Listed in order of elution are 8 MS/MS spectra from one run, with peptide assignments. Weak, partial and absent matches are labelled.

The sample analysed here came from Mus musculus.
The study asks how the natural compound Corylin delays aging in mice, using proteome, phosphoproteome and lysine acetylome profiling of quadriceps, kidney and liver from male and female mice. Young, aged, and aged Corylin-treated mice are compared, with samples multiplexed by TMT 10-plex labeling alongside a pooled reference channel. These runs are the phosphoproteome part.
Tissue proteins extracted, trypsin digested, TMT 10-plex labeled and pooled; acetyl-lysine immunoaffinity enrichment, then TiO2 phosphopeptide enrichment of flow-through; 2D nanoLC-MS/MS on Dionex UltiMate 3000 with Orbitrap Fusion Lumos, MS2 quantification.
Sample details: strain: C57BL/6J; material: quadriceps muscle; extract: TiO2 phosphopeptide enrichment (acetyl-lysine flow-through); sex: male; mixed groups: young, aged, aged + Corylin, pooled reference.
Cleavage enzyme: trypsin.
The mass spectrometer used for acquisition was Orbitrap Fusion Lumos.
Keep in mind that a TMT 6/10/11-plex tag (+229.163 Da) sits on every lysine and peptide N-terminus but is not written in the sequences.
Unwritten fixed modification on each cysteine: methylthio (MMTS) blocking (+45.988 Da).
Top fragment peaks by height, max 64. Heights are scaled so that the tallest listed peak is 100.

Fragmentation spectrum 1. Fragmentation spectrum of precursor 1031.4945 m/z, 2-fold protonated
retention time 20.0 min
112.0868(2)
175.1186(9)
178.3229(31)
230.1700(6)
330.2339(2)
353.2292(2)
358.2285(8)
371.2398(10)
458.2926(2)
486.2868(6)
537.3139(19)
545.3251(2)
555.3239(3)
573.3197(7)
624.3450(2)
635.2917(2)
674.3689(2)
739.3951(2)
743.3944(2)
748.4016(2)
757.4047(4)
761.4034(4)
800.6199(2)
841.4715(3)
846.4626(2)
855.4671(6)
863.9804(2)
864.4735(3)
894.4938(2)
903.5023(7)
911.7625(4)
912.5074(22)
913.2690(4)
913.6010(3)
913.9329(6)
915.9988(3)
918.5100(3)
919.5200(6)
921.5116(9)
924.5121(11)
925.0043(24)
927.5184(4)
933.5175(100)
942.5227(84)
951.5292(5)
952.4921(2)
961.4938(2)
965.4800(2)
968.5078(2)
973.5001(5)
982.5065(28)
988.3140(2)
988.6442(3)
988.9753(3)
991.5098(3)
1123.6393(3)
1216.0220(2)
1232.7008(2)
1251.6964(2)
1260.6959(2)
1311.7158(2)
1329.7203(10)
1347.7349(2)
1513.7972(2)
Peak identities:
m/z 112.0868: Imm-R-NH3
m/z 175.1186: y1+
m/z 230.1700: cleaved tag
m/z 330.2339: a1+
m/z 353.2292: y3-H2O+
m/z 358.2285: b1+
m/z 371.2398: y3+
m/z 458.2926: a2+
m/z 486.2868: b2+
m/z 537.3139: y5-H3PO4+
m/z 545.3251: a3+
m/z 573.3197: b3+
m/z 635.2917: y5+
m/z 739.3951: b5-H2O+
m/z 757.4047: b5+
m/z 982.5065: p-H3PO4++
m/z 1123.6393: b8+
m/z 1232.7008: a9+
m/z 1260.6959: b9+
m/z 1329.7203: b10-H3PO4+
Leading candidate: QQSPSPIRHS[Phospho]PS[Phospho]PVR - 95%
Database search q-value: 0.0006

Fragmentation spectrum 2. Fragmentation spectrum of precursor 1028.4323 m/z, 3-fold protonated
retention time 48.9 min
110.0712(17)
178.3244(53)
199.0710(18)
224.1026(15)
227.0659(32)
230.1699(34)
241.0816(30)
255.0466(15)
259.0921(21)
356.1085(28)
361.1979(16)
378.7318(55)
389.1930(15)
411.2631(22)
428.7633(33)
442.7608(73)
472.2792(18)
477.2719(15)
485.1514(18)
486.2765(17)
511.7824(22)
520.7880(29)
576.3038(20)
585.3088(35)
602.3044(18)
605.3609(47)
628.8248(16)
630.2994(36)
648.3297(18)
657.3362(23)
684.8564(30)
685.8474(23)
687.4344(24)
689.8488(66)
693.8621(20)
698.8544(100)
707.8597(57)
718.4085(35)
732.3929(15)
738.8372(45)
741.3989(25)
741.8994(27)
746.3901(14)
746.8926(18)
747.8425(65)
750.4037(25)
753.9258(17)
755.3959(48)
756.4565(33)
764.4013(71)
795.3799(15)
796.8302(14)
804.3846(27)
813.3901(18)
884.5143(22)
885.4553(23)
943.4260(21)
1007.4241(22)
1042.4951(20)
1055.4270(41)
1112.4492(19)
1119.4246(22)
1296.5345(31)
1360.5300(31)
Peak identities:
m/z 110.0712: Imm-H
m/z 230.1699: cleaved tag
m/z 255.0466: y2+
m/z 378.7318: b5-H3PO4++
m/z 442.7608: b6-H3PO4++
m/z 486.2765: b7-H3PO4++
m/z 687.4344: b4+
m/z 756.4565: b5-H3PO4+
m/z 796.8302: b12-H2O++
m/z 813.3901: b13-H3PO4++
m/z 884.5143: b6-H3PO4+
m/z 1055.4270: y10-CH4SO+
m/z 1112.4492: y11-CH4SO+
m/z 1119.4246: y10+
m/z 1296.5345: y13-CH4SO+
m/z 1360.5300: y13+
Leading candidate: SRTLS[Phospho]QSSES[Phospho]GTLPSGPPGHTM[Oxidation]EVSC - 30%; alternatively SRTLS[Phospho]QSS[Phospho]ESGTLPSGPPGHTM[Oxidation]EVSC - 25%; alternatively SRTLS[Phospho]QSSESGT[Phospho]LPSGPPGHTM[Oxidation]EVSC - 25%
These differ only in where the modification sits.

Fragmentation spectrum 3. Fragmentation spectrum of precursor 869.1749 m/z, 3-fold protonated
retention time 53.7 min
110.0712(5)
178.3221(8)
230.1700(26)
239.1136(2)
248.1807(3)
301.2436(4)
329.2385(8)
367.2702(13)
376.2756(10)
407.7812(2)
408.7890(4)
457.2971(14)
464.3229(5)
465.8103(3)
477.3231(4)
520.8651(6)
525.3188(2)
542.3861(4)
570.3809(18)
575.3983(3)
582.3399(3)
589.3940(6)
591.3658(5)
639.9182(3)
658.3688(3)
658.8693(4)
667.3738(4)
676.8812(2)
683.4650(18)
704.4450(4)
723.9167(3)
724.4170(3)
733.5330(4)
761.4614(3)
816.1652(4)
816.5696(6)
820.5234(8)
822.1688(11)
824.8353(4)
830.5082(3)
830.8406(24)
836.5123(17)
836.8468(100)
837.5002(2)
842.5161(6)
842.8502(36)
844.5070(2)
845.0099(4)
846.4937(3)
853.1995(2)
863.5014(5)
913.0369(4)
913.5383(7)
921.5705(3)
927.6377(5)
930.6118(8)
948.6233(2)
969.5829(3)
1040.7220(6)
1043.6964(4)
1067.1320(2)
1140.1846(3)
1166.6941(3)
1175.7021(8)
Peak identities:
m/z 110.0712: Imm-H
m/z 230.1700: cleaved tag
m/z 301.2436: a1+
m/z 329.2385: b1+
m/z 367.2702: y2++
m/z 376.2756: y1+
m/z 408.7890: y3-H3PO4++
m/z 457.2971: b2+
m/z 465.8103: y4-H3PO4++
m/z 525.3188: b7++
m/z 542.3861: a3+
m/z 570.3809: b3+
m/z 582.3399: b8++
m/z 667.3738: b10-H2O++
m/z 683.4650: b4+
m/z 723.9167: b11-H2O++
m/z 724.4170: b11-H2O++ isotope
m/z 733.5330: y2+
m/z 816.5696: y3-H3PO4+
m/z 820.5234: b5+
m/z 836.5123: p-H3PO4+++
m/z 844.5070: y11-H3PO4++
m/z 845.0099: y11-H3PO4++ isotope
m/z 863.5014: p-NH3+++
m/z 913.0369: y12-H3PO4++
m/z 913.5383: y12-H3PO4++ isotope
m/z 921.5705: b6+
m/z 930.6118: y4-H3PO4+
m/z 969.5829: y13-H3PO4++
m/z 1043.6964: y5-H3PO4+
Leading candidate: VQLLHTQNTSLINT[Phospho]KK - 85%; alternatively VQLLHTQNTS[Phospho]LINTKK - 10%
These differ only in where the modification sits.
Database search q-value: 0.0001

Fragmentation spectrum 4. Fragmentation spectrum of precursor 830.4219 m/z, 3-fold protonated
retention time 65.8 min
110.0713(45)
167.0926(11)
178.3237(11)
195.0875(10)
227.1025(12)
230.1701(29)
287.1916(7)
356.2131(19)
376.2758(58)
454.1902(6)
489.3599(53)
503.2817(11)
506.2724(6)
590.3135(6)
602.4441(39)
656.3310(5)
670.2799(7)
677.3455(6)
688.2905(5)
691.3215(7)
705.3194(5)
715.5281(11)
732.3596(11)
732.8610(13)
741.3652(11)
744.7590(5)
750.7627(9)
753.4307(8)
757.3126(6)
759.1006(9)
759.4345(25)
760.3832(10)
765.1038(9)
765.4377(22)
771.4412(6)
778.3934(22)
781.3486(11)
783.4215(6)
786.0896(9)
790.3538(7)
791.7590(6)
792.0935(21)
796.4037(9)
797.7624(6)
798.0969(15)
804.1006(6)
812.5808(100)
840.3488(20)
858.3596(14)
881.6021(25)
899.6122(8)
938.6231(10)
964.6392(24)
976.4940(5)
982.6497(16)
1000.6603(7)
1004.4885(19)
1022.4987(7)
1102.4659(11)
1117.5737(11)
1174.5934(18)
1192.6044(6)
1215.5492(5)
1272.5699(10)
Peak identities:
m/z 110.0713: Imm-H
m/z 167.0926: internal GH-CO
m/z 195.0875: internal GH
m/z 227.1025: internal PE
m/z 230.1701: cleaved tag
m/z 287.1916: b1+
m/z 356.2131: b2-H3PO4+
m/z 376.2758: y1+
m/z 454.1902: b2+
m/z 489.3599: y2+
m/z 503.2817: b3-H3PO4+
m/z 590.3135: b4-H3PO4+
m/z 602.4441: y3+
m/z 656.3310: b11-H3PO4++
m/z 670.2799: b4-H2O+
m/z 677.3455: b5-H3PO4+
m/z 688.2905: b4+
m/z 705.3194: b11++
m/z 715.5281: y4+
m/z 757.3126: b5-H2O+
m/z 778.3934: b6-H3PO4+
m/z 790.3538: b13-H3PO4++
m/z 797.7624: p-H3PO4+++
m/z 798.0969: p-H3PO4+++ isotope
m/z 812.5808: y5+
m/z 858.3596: b6-H2O+
m/z 881.6021: y6-H3PO4+
m/z 982.6497: y7-H3PO4+
m/z 1004.4885: b8-H3PO4+
m/z 1102.4659: b8+
m/z 1117.5737: b9-H3PO4+
m/z 1174.5934: b10-H3PO4+
m/z 1215.5492: b9+
m/z 1272.5699: b10+
Leading candidate: GS[Phospho]FSSTPELGHTS[Phospho]PLLLK - 85%; alternatively GS[Phospho]FSSTPELGHT[Phospho]SPLLLK - 15%
These differ only in where the modification sits.
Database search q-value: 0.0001

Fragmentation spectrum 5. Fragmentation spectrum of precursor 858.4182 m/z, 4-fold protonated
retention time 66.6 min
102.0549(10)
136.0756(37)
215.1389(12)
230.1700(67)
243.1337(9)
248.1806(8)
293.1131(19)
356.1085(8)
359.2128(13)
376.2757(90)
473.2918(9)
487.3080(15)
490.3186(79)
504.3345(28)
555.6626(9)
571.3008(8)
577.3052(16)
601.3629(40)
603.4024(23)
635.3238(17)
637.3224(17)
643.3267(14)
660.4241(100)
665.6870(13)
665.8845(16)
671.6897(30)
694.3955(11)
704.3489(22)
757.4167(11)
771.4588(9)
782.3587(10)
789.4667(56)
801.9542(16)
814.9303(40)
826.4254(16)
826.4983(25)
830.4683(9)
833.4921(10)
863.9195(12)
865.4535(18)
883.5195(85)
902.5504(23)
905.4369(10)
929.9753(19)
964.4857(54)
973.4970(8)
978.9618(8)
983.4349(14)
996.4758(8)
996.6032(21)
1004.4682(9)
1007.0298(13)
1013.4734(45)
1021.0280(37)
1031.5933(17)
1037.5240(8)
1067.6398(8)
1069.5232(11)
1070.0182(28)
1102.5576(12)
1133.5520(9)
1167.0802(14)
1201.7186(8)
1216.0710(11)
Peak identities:
m/z 102.0549: Imm-E
m/z 136.0756: Imm-Y
m/z 215.1389: internal EI-CO
m/z 230.1700: cleaved tag
m/z 243.1337: internal EI
m/z 293.1131: internal YE
m/z 359.2128: b1+
m/z 376.2757: y1+
m/z 473.2918: y2-NH3+
m/z 487.3080: b5++
m/z 490.3186: y2+
m/z 601.3629: b7++
m/z 603.4024: y3+
m/z 660.4241: y4+
m/z 665.8845: b8++
m/z 694.3955: b9++
m/z 757.4167: b11-H3PO4++
m/z 771.4588: y5-H2O+
m/z 789.4667: y5+
m/z 814.9303: b12-H3PO4++
m/z 863.9195: b12++
m/z 865.4535: b13-H3PO4++
m/z 902.5504: y6+
m/z 905.4369: b13-H2O++
m/z 929.9753: b14-H3PO4++
m/z 978.9618: b14++
m/z 1013.4734: b15-H3PO4++
m/z 1031.5933: y7+
m/z 1070.0182: b16-H3PO4++
m/z 1201.7186: b7+
m/z 1216.0710: b18-H3PO4++
Leading candidate: EGKLSLDEGGS[Phospho]DTES[Phospho]LYEIEGLNK - 80%; alternatively EGKLSLDEGGS[Phospho]DTESLY[Phospho]EIEGLNK - 15%
These differ only in where the modification sits.

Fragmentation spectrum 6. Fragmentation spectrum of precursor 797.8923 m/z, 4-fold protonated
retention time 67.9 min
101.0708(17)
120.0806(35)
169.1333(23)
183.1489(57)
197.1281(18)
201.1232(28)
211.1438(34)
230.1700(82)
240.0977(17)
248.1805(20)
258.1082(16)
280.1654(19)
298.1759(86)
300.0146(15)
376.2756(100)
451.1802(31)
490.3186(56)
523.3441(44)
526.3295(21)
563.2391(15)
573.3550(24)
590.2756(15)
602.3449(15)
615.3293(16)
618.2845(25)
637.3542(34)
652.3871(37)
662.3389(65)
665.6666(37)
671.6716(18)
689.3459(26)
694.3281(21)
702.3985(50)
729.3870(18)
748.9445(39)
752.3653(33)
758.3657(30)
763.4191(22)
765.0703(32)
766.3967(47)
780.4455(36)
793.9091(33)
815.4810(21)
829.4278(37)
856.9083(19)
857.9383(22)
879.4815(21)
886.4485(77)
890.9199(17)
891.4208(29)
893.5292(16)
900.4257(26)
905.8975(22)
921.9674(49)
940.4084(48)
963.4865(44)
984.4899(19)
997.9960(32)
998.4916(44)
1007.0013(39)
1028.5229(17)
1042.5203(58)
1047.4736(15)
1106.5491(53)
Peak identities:
m/z 101.0708: Imm-Q
m/z 230.1700: cleaved tag
m/z 240.0977: internal EAG-H2O
m/z 258.1082: internal EAG
m/z 376.2756: y1+
m/z 490.3186: y2+
m/z 573.3550: y3-CH4SO+
m/z 637.3542: y3+
m/z 702.3985: y4-CH4SO+
m/z 729.3870: b10++
m/z 766.3967: y4+
m/z 793.9091: b11++
m/z 815.4810: y5-CH4SO+
m/z 829.4278: b12++
m/z 857.9383: b13++
m/z 879.4815: y5+
m/z 886.4485: b14++
m/z 921.9674: b15++
m/z 963.4865: b16-H2O++
m/z 1007.0013: b17-H3PO4++
m/z 1042.5203: b18-H3PO4++
m/z 1047.4736: b17-NH3++
m/z 1106.5491: b19-H3PO4++
Leading candidate: ELEEISERLEEAGGATS[Phospho]AQIEM[Oxidation]NK - 50%; alternatively ELEEISERLEEAGGAT[Phospho]SAQIEM[Oxidation]NK - 45%
These differ only in where the modification sits.

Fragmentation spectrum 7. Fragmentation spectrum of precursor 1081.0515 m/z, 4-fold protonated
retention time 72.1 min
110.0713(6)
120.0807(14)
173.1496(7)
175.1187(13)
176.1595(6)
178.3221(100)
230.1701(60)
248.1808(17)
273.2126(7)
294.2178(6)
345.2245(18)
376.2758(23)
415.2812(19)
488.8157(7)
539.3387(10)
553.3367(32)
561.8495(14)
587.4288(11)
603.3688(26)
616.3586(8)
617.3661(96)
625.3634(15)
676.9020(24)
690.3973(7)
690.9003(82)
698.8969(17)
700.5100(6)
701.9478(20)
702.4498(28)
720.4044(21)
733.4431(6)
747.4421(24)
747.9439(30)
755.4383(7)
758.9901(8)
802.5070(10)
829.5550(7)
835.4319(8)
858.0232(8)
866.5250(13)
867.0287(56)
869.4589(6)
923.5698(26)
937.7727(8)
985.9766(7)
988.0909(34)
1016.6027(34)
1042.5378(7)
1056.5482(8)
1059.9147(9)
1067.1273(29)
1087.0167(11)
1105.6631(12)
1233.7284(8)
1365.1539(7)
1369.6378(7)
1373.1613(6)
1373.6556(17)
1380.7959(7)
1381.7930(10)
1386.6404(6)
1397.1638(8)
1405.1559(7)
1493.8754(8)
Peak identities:
m/z 120.0807: Imm-F
m/z 175.1187: y1+
m/z 230.1701: cleaved tag
m/z 294.2178: b1++
m/z 345.2245: y3+
m/z 415.2812: b3++
m/z 488.8157: b4++
m/z 553.3367: b5++
m/z 587.4288: b1+
m/z 617.3661: b6++
m/z 690.9003: b7++
m/z 700.5100: b2+
m/z 720.4044: y6+
m/z 747.4421: b8++
m/z 747.9439: b8++ isotope
m/z 829.5550: b3+
m/z 835.4319: y7+
m/z 1105.6631: b5+
m/z 1233.7284: b6+
m/z 1369.6378: y12+
m/z 1380.7959: b7+
m/z 1381.7930: b7+ isotope
m/z 1493.8754: b8+
Leading candidate: KIEFEQFLPMMQAISNNKDQGGYEDFVEGLR - 90%
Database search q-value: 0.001

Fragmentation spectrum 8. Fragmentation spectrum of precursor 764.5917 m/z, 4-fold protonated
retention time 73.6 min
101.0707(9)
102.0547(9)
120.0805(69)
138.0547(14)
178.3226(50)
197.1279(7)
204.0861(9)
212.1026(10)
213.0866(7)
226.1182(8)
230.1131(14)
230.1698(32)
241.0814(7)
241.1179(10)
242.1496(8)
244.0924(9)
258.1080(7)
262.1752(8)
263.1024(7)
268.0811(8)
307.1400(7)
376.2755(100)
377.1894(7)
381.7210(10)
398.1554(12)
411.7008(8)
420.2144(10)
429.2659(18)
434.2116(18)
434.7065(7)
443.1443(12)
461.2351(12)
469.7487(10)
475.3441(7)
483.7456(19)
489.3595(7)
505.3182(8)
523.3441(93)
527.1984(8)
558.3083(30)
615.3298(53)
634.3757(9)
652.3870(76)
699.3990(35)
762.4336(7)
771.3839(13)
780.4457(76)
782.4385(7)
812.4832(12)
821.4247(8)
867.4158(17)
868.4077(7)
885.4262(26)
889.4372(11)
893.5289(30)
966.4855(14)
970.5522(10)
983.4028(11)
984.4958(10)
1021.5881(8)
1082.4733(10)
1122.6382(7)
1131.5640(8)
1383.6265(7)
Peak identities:
m/z 101.0707: Imm-Q
m/z 102.0547: Imm-E
m/z 120.0805: Imm-F
m/z 212.1026: internal QT-H2O
m/z 230.1131: internal QT
m/z 230.1698: cleaved tag
m/z 242.1496: internal QI
m/z 244.0924: internal DQ
m/z 258.1080: internal QE
m/z 262.1752: y2++
m/z 263.1024: internal FD
m/z 376.2755: y1+
m/z 381.7210: y4-H2O++
m/z 429.2659: b3+
m/z 523.3441: y2+
m/z 558.3083: b4+
m/z 615.3298: b5+
m/z 634.3757: y3-H2O+
m/z 652.3870: y3+
m/z 762.4336: y4-H2O+
m/z 771.3839: b7-H3PO4+
m/z 780.4457: y4+
m/z 885.4262: b8-H3PO4+
m/z 893.5289: y5+
m/z 983.4028: b8+
m/z 984.4958: b9-H3PO4+
m/z 1021.5881: y6+
m/z 1082.4733: b9+
m/z 1122.6382: y7+
m/z 1131.5640: b10-H3PO4+
Leading candidate: AGAEGSS[Phospho]NVFS[Phospho]M[Oxidation]FDQTQIQEFK - 55%; alternatively AGAEGS[Phospho]SNVFS[Phospho]M[Oxidation]FDQTQIQEFK - 40%
These differ only in where the modification sits.